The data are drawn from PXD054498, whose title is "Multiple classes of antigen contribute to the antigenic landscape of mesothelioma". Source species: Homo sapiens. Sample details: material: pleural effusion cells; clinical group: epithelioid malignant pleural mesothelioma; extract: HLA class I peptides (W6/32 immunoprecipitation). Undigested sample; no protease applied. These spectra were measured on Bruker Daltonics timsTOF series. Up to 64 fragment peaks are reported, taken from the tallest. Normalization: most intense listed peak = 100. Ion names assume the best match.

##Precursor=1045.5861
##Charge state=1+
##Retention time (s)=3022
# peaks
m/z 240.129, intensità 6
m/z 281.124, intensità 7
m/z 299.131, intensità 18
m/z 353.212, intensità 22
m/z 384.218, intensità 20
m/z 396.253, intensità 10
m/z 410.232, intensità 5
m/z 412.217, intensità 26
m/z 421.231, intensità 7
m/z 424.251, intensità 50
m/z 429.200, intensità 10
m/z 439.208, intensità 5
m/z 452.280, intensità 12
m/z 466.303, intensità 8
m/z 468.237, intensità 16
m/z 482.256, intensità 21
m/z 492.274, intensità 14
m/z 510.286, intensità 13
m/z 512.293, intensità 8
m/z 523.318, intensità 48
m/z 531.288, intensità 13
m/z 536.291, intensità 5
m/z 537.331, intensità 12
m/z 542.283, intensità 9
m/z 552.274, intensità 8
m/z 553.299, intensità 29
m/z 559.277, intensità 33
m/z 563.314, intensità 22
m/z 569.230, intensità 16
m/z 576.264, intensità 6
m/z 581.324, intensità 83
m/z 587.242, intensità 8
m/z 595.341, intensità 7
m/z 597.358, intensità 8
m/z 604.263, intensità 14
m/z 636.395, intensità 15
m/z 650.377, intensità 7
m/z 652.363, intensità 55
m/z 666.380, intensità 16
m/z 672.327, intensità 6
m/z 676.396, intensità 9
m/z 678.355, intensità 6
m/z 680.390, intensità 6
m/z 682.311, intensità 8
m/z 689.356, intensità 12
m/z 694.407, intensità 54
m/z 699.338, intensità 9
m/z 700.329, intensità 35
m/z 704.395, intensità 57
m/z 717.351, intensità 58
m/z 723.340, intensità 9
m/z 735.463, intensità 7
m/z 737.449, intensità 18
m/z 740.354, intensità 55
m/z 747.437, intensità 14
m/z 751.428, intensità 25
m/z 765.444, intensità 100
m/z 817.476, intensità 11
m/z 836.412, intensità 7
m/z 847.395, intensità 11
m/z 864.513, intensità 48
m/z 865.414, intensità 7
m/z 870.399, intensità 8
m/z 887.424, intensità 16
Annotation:
y7	704.395
y8 +L	817.476
b5	510.286
b6 +A	581.324
b7 +L	694.407
b8 +A	765.444
b9 +V	864.513
b5-H2O	492.274
b6-H2O	563.314
b7-H2O	676.396
b8-H2O	747.437
a8	737.449
internal PAA	240.129
internal LPAA	353.212
internal PAALA	424.251
internal PAALAV	523.318
Leading candidate: EVLPAALAVY, probability 99%
Formula: C50H80N10O14
Theoretical neutral mass: 1044.5855 Da
Share of listed intensity explained: 44%
Backbone bonds with an ion: 7 of 9
From protein: E3 ubiquitin-protein ligase RNF213 (RNF213, Q63HN8)
Species: Homo sapiens
Order not fixed by the main ion series: E1-V2, P4-A5